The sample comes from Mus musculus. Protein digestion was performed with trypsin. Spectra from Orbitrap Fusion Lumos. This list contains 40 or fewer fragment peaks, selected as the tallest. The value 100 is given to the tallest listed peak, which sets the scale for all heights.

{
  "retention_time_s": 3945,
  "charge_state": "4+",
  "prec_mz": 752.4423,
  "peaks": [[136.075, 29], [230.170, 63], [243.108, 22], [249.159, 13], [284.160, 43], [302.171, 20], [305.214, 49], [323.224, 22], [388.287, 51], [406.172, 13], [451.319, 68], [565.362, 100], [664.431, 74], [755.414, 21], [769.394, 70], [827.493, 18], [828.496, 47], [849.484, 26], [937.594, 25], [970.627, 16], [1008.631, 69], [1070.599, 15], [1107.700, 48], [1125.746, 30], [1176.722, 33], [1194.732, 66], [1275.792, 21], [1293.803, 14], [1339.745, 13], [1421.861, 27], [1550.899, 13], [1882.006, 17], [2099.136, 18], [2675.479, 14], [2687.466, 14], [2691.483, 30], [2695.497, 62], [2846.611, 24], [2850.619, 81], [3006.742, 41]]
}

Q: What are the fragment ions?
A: {"tag ion": 305.214, "y1": 451.319, "b3": 937.594, "b4": 1008.631, "b5": 1107.700, "y4": 1125.746, "b6-H2O": 1176.722, "b6": 1194.732, "b7-H2O": 1275.792, "b7": 1293.803, "b8": 1421.861, "b9": 1550.899, "b12": 1882.006, "prec": 3006.742}

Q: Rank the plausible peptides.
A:
1) [+304.2071]-K[+304.2071]EAAVSVQEESDLEK[+304.2071]K[+304.2071] (confident)

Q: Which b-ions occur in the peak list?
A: b3, b4, b5, b6, b7, b8, b9 and b12.

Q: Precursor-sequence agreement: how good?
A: Error +0.3 ppm vs. calculated m/z 752.4421.